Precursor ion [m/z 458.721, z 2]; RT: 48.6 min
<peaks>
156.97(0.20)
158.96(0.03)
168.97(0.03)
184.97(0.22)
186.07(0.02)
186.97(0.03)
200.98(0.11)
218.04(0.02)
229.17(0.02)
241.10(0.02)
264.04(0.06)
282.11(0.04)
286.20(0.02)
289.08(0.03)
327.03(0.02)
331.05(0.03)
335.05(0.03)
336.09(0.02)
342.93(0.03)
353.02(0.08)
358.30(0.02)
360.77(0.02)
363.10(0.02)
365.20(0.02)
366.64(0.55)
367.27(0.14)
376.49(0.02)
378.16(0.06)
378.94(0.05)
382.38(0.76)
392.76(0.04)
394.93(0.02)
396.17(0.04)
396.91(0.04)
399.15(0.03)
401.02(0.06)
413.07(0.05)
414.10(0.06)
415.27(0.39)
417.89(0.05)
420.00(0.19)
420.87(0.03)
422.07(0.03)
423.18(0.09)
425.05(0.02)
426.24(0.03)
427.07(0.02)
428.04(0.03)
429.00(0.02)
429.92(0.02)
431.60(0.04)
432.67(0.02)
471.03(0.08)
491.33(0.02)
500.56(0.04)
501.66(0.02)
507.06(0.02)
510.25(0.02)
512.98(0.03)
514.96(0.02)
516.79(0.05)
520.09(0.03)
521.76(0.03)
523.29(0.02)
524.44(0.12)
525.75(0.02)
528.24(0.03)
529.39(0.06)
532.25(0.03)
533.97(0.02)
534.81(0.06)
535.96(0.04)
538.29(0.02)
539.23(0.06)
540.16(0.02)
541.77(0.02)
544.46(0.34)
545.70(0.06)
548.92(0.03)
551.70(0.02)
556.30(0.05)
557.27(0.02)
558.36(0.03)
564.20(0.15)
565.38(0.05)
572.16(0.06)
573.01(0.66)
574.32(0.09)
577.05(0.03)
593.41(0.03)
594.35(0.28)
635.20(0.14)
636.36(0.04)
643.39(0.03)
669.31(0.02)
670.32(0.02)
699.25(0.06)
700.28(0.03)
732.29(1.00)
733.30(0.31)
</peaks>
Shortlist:
#1 SPPAWC[Carbamidomethyl]KA (99%)
Intensity explained: 43%
Bonds covered: 6 of 7
Protein match: Small ribosomal subunit protein uS15 (rps13, P28189)
Position in protein: 21-28
Taxon: Schizosaccharomyces pombe
Peptide ends: one end was not made by the enzyme
Explained peaks: 732.29 (y(6)); 366.64 (y(6)^2); 415.27 (y(7)^2); 733.30 (y(6) M+1); 184.97 (b(2)); 156.97 (a(2)); 564.20 (y(4)); 635.20 (y(5)); 200.98 (y(2)-NH3); 353.02 (b(4)); 539.23 (b(5)); 699.25 (b(6)); 264.04 (b(3)-H2O); 378.16 (y(3)); 565.38 (y(4) M+1); 282.11 (b(3)); 636.36 (y(5) M+1); 700.28 (b(6) M+1); 158.96 (W immonium); 540.16 (b(5) M+1); 218.04 (y(2))

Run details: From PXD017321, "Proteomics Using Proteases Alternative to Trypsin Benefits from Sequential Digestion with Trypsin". Organism of origin: Schizosaccharomyces pombe OY26. Recorded for this sample: strain: oy26; material: whole cell lysate; extract: in-gel digest with AspN. The protein sample was treated with Asp-N for digestion. These are CID spectra acquired on LTQ Orbitrap Elite. The fragment scans are low resolution (about ±0.5 m/z).